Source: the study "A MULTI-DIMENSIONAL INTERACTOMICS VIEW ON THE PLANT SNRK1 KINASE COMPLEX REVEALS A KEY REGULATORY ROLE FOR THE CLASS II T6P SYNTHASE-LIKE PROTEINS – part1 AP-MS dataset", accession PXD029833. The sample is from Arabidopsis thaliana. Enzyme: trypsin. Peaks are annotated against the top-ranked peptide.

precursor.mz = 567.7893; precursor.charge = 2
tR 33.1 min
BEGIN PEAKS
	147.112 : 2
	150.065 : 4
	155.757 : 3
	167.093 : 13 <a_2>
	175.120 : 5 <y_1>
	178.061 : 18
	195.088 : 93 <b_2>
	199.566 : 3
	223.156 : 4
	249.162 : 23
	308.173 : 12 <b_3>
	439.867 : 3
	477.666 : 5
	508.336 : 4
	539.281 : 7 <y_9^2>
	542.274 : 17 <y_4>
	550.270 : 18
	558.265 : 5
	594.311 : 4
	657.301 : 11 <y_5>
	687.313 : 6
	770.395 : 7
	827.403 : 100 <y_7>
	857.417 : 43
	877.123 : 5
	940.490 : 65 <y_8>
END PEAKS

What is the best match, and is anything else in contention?
GHIGLDYFGR, very strong, 99%

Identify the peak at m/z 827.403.
mz=827.403; ion=y_7; description=the last 7 residues (GLDYFGR), charge 1+

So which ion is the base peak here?
m/z 827.403 represents y_7, namely the last 7 residues (GLDYFGR), charge 1+.

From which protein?
Probable alpha,alpha-trehalose-phosphate synthase [UDP-forming] 8 (TPS8, Q0WUI9), residues 284 to 293; number of other genes with the same peptide: 5.